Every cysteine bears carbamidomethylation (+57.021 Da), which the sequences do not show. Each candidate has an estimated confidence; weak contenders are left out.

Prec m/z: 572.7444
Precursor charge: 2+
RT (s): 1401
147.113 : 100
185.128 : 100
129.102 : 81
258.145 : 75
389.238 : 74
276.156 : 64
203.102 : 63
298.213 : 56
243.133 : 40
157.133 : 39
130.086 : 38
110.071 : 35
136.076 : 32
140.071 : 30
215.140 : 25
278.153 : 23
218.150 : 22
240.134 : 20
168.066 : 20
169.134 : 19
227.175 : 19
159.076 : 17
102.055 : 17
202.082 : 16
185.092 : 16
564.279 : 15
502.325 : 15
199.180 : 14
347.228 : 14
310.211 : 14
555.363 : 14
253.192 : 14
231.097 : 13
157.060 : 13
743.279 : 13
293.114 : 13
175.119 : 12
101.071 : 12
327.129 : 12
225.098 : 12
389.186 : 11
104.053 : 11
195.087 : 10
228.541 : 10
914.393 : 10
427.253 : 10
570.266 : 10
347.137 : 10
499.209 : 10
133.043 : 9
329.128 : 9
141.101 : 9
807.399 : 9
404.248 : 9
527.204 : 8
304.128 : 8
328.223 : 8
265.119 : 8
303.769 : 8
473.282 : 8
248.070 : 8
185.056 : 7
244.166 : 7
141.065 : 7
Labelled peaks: 147.11 y1 +K, 278.15 y2 +M, 570.27 y4 +YE, 914.39 y8, 231.10 b2 +TE, 129.10 y1-18, 130.09 y1-17, 389.19 y3-18, 203.10 a2, 102.06 immonium E, 104.05 immonium M, 136.08 immonium Y
Leading candidate: TEDAGTYEMK
Confidence in the match: 0.90
Chemical formula: C47H73N11O20S
Calculated monoisotopic mass: 1143.4754 Da
Precursor mass error: -1.0 ppm
Backbone bonds with an ion: 4 of 9
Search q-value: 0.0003
From protein: Protein Obscurin (Obsc, A8DYP0)
Organism: Drosophila melanogaster
Precursor neutral mass: 1143.474 Da
Order not shown by the fragments: T1-E2, D3-T6, Y7-E8

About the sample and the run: Species: Drosophila melanogaster. The study asks how Drosophila Neuroligin 2 (DNlg2) controls F-actin assembly at the neuromuscular junction. Mass spectrometry was used to find DNlg2-interacting proteins. One experiment used GFP-Trap pull-down of EGFP-tagged DNlg2 against a GFP-only control. The other used GST pull-downs of the extracellular and intracellular DNlg2 fragments incubated with adult fly head lysate. Recorded for this sample: extract: affinity pull-down. The digest was prepared with trypsin. These are HCD spectra acquired on Q Exactive.